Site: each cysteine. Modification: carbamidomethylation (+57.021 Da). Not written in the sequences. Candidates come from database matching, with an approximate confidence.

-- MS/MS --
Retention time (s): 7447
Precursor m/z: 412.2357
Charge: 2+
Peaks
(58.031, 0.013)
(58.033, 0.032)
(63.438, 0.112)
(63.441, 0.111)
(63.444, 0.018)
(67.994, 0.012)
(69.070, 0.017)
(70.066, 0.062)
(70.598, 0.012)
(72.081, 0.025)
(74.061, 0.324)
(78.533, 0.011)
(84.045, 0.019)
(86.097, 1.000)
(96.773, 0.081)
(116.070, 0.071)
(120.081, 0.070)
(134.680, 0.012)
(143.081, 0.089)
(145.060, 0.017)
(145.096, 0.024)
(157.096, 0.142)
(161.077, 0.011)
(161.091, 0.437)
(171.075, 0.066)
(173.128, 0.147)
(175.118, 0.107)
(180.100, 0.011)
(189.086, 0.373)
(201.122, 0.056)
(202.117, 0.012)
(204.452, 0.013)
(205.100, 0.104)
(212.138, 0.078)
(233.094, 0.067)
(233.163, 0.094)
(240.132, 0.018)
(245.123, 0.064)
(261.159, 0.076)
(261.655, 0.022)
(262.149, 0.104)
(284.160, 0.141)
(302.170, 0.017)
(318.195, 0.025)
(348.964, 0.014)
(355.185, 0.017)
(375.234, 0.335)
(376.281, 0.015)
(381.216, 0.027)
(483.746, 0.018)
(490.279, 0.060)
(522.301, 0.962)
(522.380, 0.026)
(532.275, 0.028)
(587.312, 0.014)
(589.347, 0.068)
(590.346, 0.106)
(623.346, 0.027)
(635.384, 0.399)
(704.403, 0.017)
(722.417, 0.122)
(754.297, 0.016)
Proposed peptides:
1) TSIFLSR (confidence 95%)
Modified residues: none; Chemical formula: C37H62N10O11; Intensity explained: 75%; Order not shown by the fragments: none
Marked peaks: 175.118 y1, 262.149 y2, 375.234 y3, 522.301 y4, 261.655 y4 2+, 635.384 y5, 318.195 y5 2+, 722.417 y6, 189.086 b2, 302.170 b3, 245.123 y2-NH3, 704.403 y6-H2O, 171.075 b2-H2O, 284.160 b3-H2O, 74.061 a1, 161.091 a2, 173.128 internal SI-CO, 201.122 internal SI, 233.163 internal IF-CO, 261.159 internal IF, 86.097 immonium L/I, 120.081 immonium F

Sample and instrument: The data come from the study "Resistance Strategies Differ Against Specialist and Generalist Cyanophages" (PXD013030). Sample details: organism: Synechococcus; treatment: cyanophage infection. Protease used: trypsin. Acquisition details: instrument Q Exactive, fragmentation HCD.